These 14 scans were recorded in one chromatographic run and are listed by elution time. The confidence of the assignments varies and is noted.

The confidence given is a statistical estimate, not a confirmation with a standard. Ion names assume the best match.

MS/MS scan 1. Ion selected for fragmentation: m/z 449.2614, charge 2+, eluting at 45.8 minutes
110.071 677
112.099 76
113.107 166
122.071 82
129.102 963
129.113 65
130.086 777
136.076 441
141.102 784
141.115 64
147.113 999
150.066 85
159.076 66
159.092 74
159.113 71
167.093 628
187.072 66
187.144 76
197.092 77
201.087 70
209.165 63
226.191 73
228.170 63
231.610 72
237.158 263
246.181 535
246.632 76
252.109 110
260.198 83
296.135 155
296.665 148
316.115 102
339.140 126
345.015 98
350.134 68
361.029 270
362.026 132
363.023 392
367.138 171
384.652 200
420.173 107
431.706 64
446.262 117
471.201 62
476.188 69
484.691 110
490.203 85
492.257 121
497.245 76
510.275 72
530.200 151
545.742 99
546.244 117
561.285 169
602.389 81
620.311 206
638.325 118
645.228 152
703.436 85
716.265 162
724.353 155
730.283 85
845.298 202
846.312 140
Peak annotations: 147.11 is y_1 | 260.20 is y_2 | 602.39 is y_5 | 703.44 is y_6 | 296.14 is b_2 | 510.28 is b_4 | 638.33 is b_5 | 129.10 is y_1-18 | 130.09 is y_1-17 | 492.26 is b_4-18 | 246.63 is b_4-18^2+ | 620.31 is b_5-18 | 167.09 is a_1 | 110.07 is imm(H)
Top hit: H[+57.0215]TLTQIK, 50% / [+57.0215]-HTLTQIK, 40%
Protein match: T-complex protein 1 subunit zeta (Cct6a, P80317) | Position in protein: 382-388

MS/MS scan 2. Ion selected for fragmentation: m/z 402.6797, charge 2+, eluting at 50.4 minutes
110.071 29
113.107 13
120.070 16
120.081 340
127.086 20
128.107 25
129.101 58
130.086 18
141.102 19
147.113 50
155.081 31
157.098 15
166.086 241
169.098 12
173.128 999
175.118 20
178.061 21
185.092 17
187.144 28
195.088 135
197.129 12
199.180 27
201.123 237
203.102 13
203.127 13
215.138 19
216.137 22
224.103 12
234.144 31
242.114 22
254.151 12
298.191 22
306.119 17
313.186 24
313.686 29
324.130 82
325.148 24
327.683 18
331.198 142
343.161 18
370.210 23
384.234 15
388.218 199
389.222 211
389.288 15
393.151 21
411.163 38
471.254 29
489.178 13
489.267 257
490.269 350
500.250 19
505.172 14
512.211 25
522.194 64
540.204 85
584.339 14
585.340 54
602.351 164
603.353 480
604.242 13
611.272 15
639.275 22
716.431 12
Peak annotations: 166.09 is y_1 | 195.09 is b_2 | 324.13 is b_3 | 411.16 is b_4 | 540.20 is b_5 | 639.28 is b_6 | 306.12 is b_3-18 | 393.15 is b_4-18 | 522.19 is b_5-18 | 512.21 is a_5 | 110.07 is imm(H) | 120.08 is imm(F)
Top hit: GHESEVF, 95%
Monoisotopic mass: 803.3450 Da | Intensity explained: 22% | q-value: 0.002 | Residues whose order the peaks leave open: G1-H2

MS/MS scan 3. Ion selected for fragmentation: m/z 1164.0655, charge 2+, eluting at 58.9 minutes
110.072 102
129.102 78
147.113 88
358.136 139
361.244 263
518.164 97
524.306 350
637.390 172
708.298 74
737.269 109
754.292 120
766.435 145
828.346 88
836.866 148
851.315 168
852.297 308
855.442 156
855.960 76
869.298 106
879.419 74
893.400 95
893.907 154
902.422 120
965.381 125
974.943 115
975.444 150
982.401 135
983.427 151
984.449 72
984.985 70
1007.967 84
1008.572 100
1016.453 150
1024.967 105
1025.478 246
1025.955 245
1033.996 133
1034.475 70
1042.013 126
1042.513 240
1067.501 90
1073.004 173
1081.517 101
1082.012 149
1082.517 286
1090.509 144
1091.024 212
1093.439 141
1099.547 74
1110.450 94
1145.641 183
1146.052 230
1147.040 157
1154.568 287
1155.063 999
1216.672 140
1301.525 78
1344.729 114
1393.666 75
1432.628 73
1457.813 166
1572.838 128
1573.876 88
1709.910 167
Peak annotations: 147.11 is y_1 | 361.24 is y_3 | 524.31 is y_4 | 637.39 is y_5 | 766.44 is y_6 | 1008.57 is y_8 | 1145.64 is y_9 | 1216.67 is y_10 | 1344.73 is y_11 | 1457.81 is y_12 | 1572.84 is y_13 | 1709.91 is y_14 | 855.44 is y_14^2+ | 984.99 is y_16^2+ | 1042.01 is y_17^2+ | 1099.55 is y_18^2+ | 358.14 is b_3 | 518.16 is b_4 | 754.29 is b_6 | 982.40 is b_8 | 1110.45 is b_9 | 1432.63 is b_12 | 1090.51 is b_18^2+ | 129.10 is y_1-18 | 1091.02 is y_18-17^2+ | 737.27 is b_6-17 | 851.32 is b_7-18 | 852.30 is b_7-17 | 965.38 is b_8-17 | 1093.44 is b_9-17 | 1301.53 is b_11-17 | 708.30 is b_12-17^2+ | 836.87 is b_14-17^2+ | 893.40 is b_15-17^2+ | 974.94 is b_16-17^2+ | 1024.97 is b_17-18^2+ | 1025.48 is b_17-17^2+ | 1081.52 is b_18-18^2+ | 1082.01 is b_18-17^2+ | 1154.57 is p-18^2+ | 1155.06 is p-17^2+ | 110.07 is imm(H) | 893.91 is b_15-17^2+ isotope | 975.44 is b_16-17^2+ isotope | 1042.51 is y_17^2+ isotope | 1082.52 is b_18-17^2+ isotope
Top hit: QDNC[+57.0215]VHDLQAHNKEIYTIK as its M+1 isotope, 99%
Monoisotopic mass: 2325.1172 Da | Intensity explained: 78% | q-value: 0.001 | Protein match: F-box-like/WD repeat-containing protein TBL1XR1 (Tbl1xr1, Q8BHJ5) | Position in protein: 380-398 | Residues whose order the peaks leave open: T17-I18

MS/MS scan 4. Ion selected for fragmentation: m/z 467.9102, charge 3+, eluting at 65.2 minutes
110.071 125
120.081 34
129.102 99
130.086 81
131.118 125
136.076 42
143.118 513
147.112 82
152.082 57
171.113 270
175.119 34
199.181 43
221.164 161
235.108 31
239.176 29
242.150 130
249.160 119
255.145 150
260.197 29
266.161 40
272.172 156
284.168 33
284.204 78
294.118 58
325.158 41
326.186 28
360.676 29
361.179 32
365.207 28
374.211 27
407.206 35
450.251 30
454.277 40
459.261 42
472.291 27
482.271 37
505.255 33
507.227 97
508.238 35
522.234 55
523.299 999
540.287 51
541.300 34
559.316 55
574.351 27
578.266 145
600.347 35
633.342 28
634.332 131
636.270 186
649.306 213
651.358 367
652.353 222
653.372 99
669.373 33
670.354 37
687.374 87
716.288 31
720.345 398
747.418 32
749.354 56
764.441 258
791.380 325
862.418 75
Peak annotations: 147.11 is y_1 | 284.17 is y_2 | 540.29 is y_4 | 653.37 is y_5 | 294.12 is b_2 | 407.21 is b_3 | 522.23 is b_4 | 636.27 is b_5 | 749.35 is b_6 | 129.10 is y_1-18 | 130.09 is y_1-17 | 266.16 is y_2-18 | 152.08 is a_1 | 110.07 is imm(H)
Top hit: [+42.0106]-HNLDNLLQQHK, 40%

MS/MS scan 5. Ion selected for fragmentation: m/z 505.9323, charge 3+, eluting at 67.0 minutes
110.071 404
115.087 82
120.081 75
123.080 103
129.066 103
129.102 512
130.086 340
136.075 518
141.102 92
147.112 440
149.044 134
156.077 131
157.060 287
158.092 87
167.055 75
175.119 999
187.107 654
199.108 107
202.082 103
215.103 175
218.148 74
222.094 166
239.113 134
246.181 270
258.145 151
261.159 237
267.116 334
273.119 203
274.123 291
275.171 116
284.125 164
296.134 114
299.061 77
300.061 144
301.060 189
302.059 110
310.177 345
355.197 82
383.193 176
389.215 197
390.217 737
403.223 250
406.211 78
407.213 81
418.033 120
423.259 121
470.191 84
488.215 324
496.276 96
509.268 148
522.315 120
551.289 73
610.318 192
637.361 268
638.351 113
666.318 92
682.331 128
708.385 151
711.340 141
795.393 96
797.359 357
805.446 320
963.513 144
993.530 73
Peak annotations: 147.11 is y_1 | 310.18 is y_2 | 423.26 is y_3 | 637.36 is y_5 | 708.39 is y_6 | 805.45 is y_7 | 403.22 is y_7^2+ | 963.51 is y_9 | 202.08 is b_2 | 711.34 is b_7 | 129.10 is y_1-18 | 130.09 is y_1-17 | 284.13 is internal PAD | 296.13 is internal THG | 383.19 is internal PADV | 496.28 is internal PADVL | 110.07 is imm(H) | 136.08 is imm(Y)
Top hit: [+57.0215]-GSITHGTPADVLYK, 65% / GSITH[+57.0215]GTPADVLYK, 5%

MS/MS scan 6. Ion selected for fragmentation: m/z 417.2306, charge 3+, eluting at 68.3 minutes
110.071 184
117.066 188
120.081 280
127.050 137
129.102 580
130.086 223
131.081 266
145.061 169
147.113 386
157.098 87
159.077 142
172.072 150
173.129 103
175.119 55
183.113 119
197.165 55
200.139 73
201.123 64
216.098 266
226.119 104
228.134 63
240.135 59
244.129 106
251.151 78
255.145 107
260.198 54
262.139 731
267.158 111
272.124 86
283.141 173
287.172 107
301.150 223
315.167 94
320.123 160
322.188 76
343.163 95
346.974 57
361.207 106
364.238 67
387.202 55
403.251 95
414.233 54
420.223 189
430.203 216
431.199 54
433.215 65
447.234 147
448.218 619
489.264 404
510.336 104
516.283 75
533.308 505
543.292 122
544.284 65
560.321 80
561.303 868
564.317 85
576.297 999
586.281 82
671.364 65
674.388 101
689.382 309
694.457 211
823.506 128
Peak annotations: 147.11 is y_1 | 262.14 is y_2 | 361.21 is y_3 | 489.26 is y_5 | 576.30 is y_6 | 689.38 is y_7 | 301.15 is b_3 | 448.22 is b_4 | 561.30 is b_5 | 674.39 is b_6 | 129.10 is y_1-18 | 130.09 is y_1-17 | 244.13 is y_2-18 | 283.14 is b_3-18 | 430.20 is b_4-18 | 216.10 is b_4-17^2+ | 543.29 is b_5-18 | 420.22 is a_4 | 533.31 is a_5 | 131.08 is internal SA-28 | 157.10 is internal GV | 159.08 is internal SA | 173.13 is internal LS-28 | 183.11 is internal LS-18 | 201.12 is internal LS | 228.13 is internal AGV | 272.12 is internal GVD | 315.17 is internal SAGV | 320.12 is internal GN[+0.9840]F | 343.16 is internal AGVD | 120.08 is imm(F)
Top hit: KGN[+0.9840]FILSAGVDK, 98%
Monoisotopic mass: 1248.6714 Da | Intensity explained: 73% | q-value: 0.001 | Protein match: F-box-like/WD repeat-containing protein TBL1XR1 (Tbl1xr1, Q8BHJ5) | Position in protein: 277-288 | Residues whose order the peaks leave open: K1-N3, A8-G9

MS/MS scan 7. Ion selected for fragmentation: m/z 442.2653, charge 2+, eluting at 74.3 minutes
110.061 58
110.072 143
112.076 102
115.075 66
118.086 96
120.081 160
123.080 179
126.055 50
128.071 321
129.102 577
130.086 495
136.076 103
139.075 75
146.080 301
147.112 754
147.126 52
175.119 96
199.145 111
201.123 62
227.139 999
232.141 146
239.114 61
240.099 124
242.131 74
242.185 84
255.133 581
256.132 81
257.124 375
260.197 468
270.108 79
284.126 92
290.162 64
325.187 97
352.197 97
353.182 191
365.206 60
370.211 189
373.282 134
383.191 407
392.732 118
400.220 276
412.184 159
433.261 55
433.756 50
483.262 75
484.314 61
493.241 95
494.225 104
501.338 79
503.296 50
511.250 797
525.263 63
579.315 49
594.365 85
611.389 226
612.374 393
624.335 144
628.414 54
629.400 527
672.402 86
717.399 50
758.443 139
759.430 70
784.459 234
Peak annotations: 147.11 is y_1 | 260.20 is y_2 | 373.28 is y_3 | 501.34 is y_4 | 629.40 is y_5 | 758.44 is y_6 | 255.13 is b_2 | 383.19 is b_3 | 511.25 is b_4 | 624.34 is b_5 | 129.10 is y_1-18 | 130.09 is y_1-17 | 242.19 is y_2-18 | 484.31 is y_4-17 | 612.37 is y_5-17 | 493.24 is b_4-18 | 494.23 is b_4-17 | 227.14 is a_2 | 433.26 is p-18^2+ | 433.76 is p-17^2+ | 257.12 is internal QQ | 370.21 is internal QQI
Top hit: [+26.0157]-VEQQILK, 85%
Monoisotopic mass: 882.5175 Da | Intensity explained: 61% | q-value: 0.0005 | Protein match: Nuclear receptor corepressor 1 (Ncor1, Q60974) | Position in protein: 195-201 | Residues whose order the peaks leave open: none

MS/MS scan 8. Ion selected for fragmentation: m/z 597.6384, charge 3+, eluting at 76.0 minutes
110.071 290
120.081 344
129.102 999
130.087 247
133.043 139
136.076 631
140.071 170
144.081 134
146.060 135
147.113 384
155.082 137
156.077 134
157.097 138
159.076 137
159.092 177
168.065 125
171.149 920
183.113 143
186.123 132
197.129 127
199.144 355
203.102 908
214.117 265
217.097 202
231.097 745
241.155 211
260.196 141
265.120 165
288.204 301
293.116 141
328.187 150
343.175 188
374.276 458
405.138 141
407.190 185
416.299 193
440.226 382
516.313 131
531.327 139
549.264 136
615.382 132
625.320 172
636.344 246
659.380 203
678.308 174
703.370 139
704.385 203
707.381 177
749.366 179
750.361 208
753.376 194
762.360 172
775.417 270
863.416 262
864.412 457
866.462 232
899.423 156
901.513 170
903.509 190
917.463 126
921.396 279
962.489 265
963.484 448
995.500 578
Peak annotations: 147.11 is y_1 | 416.30 is y_3 | 531.33 is y_4 | 903.51 is y_7 | 157.10 is b_1 | 214.12 is b_2 | 130.09 is y_1-17 | 129.10 is a_1 | 186.12 is a_2 | 133.04 is imm(C(cam))
Top hit: [+57.0215]-VGASASDGSVC[+57.0215]VLDLRK, 30%

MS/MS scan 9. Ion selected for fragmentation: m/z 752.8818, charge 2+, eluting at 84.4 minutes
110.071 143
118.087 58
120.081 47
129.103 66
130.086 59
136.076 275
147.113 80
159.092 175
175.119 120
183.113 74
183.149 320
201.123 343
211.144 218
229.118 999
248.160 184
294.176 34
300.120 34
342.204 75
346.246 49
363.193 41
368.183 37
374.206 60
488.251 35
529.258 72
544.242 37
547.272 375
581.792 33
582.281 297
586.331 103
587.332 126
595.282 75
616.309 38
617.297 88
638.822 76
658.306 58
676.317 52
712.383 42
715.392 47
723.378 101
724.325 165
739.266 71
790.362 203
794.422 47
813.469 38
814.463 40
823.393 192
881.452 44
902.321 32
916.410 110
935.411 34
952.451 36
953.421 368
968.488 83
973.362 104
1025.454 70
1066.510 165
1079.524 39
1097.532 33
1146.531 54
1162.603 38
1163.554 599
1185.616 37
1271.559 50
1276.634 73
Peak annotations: 147.11 is y_1 | 248.16 is y_2 | 363.19 is y_3 | 547.27 is y_5 | 676.32 is y_6 | 790.36 is y_7 | 953.42 is y_8 | 1066.51 is y_9 | 1163.55 is y_10 | 582.28 is y_10^2+ | 1276.63 is y_11 | 638.82 is y_11^2+ | 229.12 is b_2 | 342.20 is b_3 | 715.39 is b_6 | 129.10 is y_1-18 | 130.09 is y_1-17 | 529.26 is y_5-18 | 658.31 is y_6-18 | 935.41 is y_8-18 | 1146.53 is y_10-17 | 201.12 is a_2 | 183.15 is internal LP-28 | 211.14 is internal LP | 300.12 is internal PSD | 374.21 is internal PLY | 488.25 is internal PLYN | 617.30 is internal PLYNQ[+0.9840] | 136.08 is imm(Y)
Top hit: VELPLYNQ[+0.9840]PSDTK, 90% / VELPLYN[+0.9840]QPSDTK, 10%
Monoisotopic mass: 1503.7457 Da | Intensity explained: 68% | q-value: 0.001 | Protein match: Nuclear receptor corepressor 1 (Ncor1, Q60974) | Position in protein: 261-273 | Residues whose order the peaks leave open: V1-E2, P9-S10

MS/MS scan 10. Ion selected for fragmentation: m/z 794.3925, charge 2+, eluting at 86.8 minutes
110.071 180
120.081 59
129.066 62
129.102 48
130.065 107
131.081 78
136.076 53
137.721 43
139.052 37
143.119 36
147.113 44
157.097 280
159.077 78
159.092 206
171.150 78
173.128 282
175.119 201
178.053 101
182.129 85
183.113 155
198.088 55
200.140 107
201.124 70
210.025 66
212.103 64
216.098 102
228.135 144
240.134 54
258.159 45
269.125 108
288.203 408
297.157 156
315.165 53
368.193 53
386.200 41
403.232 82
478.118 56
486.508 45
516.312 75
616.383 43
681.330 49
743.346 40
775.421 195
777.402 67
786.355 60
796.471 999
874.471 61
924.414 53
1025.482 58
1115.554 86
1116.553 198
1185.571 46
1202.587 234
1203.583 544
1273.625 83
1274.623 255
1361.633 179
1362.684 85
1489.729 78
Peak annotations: 175.12 is y_1 | 288.20 is y_2 | 403.23 is y_3 | 516.31 is y_4 | 775.42 is y_6 | 874.47 is y_7 | 1115.55 is y_10 | 1202.59 is y_11 | 1273.63 is y_12 | 157.10 is b_2 | 228.14 is b_3 | 315.17 is b_4 | 386.20 is b_5 | 1185.57 is b_13 | 297.16 is b_4-18 | 368.19 is b_5-18 | 129.10 is a_2 | 200.14 is a_3 | 198.09 is internal GAS-18 | 216.10 is internal GAS
Top hit: VGASASD[-18.0106]GSVC[+57.0215]VLDLR, 55% / VGASASDGS[-18.0106]VC[+57.0215]VLDLR, 30%

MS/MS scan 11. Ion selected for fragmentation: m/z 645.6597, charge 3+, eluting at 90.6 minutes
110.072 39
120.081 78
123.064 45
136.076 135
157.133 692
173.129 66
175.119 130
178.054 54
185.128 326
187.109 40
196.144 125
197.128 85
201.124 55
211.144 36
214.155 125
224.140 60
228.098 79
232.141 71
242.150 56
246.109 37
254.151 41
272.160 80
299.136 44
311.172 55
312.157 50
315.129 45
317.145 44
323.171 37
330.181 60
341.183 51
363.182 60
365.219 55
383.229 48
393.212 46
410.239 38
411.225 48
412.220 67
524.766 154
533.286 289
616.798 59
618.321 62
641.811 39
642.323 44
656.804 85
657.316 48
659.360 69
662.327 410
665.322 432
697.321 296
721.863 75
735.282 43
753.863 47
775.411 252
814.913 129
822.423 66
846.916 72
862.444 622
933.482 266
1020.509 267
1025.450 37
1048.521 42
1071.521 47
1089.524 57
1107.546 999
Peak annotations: 175.12 is y_1 | 659.36 is y_5 | 330.18 is y_5^2+ | 697.32 is y_11^2+ | 753.86 is y_12^2+ | 846.92 is y_14^2+ | 242.15 is b_2 | 642.32 is y_5-17 | 665.32 is y_11-64^2+ | 721.86 is y_12-64^2+ | 814.91 is y_14-64^2+ | 224.14 is b_2-18 | 311.17 is b_3-18 | 312.16 is b_3-17 | 410.24 is b_4-18 | 411.23 is b_4-17 | 214.16 is a_2 | 120.08 is imm(F)
Top hit: QLSVIPPM[+15.9949]MFDAEQRR as its M+1 isotope, 45% / QLSVIPPMM[+15.9949]FDAEQRR as its M+1 isotope, 40%
Protein match: Nuclear receptor corepressor 1 (Ncor1, Q60974) | Position in protein: 399-414

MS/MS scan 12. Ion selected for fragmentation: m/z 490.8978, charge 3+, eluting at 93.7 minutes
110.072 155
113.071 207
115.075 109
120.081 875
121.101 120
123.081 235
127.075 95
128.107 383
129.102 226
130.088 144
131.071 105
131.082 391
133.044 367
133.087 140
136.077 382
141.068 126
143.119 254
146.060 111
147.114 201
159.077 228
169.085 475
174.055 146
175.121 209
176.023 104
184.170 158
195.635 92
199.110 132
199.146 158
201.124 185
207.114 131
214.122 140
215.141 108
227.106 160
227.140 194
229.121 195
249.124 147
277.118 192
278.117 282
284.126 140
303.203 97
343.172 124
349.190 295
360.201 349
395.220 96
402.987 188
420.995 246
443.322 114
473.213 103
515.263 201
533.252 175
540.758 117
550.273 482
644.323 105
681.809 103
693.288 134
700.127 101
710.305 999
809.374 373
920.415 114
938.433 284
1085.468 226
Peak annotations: 175.12 is y_1 | 360.20 is y_3 | 550.27 is y_4 | 710.31 is y_5 | 809.37 is y_6 | 938.43 is y_7 | 1085.47 is y_8 | 159.08 is b_2 | 343.17 is y_3-17 | 533.25 is y_4-17 | 693.29 is y_5-17 | 920.42 is y_7-18 | 141.07 is b_2-18 | 515.26 is b_6-18 | 131.08 is a_2 | 201.12 is internal EV-28 | 229.12 is internal EV | 249.12 is internal FE-28 | 277.12 is internal FE | 120.08 is imm(F) | 133.04 is imm(C(cam))
Top hit: GTGGIFEVC[+57.0215]W[+3.9949]NAR, 90%
Monoisotopic mass: 1469.6721 Da | Intensity explained: 48% | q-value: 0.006 | Protein match: F-box-like/WD repeat-containing protein TBL1X (Tbl1x, Q9QXE7) | Position in protein: 495-507 | Residues whose order the peaks leave open: G1-T2, G3-I5, N11-A12

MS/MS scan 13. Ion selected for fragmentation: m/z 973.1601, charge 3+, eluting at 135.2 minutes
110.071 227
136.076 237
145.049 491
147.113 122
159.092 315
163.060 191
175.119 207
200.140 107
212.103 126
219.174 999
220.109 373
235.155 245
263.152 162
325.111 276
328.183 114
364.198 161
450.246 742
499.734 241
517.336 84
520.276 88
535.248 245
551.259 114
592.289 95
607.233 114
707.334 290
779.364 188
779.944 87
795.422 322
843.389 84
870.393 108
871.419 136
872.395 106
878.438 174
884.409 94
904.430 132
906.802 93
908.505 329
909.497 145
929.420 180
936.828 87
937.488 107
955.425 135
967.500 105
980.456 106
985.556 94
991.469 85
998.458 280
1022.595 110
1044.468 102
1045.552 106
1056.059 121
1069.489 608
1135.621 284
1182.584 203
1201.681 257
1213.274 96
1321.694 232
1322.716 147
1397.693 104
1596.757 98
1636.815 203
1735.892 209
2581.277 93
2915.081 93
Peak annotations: 147.11 is y_1 | 517.34 is y_4 | 795.42 is y_6 | 908.51 is y_7 | 1135.62 is y_9 | 1321.69 is y_10 | 1636.82 is y_13 | 1735.89 is y_14 | 263.15 is b_2 | 364.20 is b_3 | 707.33 is b_6 | 870.39 is b_7 | 998.46 is b_8 | 499.73 is b_8^2+ | 1069.49 is b_9 | 535.25 is b_9^2+ | 1182.58 is b_10 | 1596.76 is b_14 | 980.46 is b_8-18 | 235.16 is a_2 | 967.50 is p-17^3+ | 520.28 is internal LYDK | 110.07 is imm(H) | 136.08 is imm(Y) | 159.09 is imm(W)
Top hit: [+26.0157]-VHTVEDYQAIVDAEWNILYDKLEK, 80%

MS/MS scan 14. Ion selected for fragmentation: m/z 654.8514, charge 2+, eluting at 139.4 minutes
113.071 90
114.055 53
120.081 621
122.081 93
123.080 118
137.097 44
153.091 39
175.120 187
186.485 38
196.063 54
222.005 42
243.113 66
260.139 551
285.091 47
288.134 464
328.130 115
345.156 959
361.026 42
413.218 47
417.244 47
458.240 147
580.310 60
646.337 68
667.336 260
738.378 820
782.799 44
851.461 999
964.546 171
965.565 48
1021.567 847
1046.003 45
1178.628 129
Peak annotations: 175.12 is y_1 | 417.24 is y_3 | 580.31 is y_4 | 667.34 is y_5 | 738.38 is y_6 | 851.46 is y_7 | 964.55 is y_8 | 1021.57 is y_9 | 288.13 is b_2 | 345.16 is b_3 | 458.24 is b_4 | 328.13 is b_3-17 | 113.07 is a_1 | 260.14 is a_2 | 646.34 is p-17^2+ | 120.08 is imm(F)
Top hit: [+26.0157]-NFGLIASYLER, 85%
Monoisotopic mass: 1307.6874 Da | Intensity explained: 87% | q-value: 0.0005 | Protein match: Nuclear receptor corepressor 1 (Ncor1, Q60974) | Position in protein: 458-468 | Residues whose order the peaks leave open: N1-F2, L9-E10

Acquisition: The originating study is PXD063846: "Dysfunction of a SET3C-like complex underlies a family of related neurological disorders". The biological source of the sample is Mus musculus. Conditions of this sample: strain: Flp-In T-REx 293; material: cells; genotype: TBLR1 knockout; treatment: bait: wild-type TBLR1-mCherry. Protease: trypsin. Fragment ions were generated by HCD.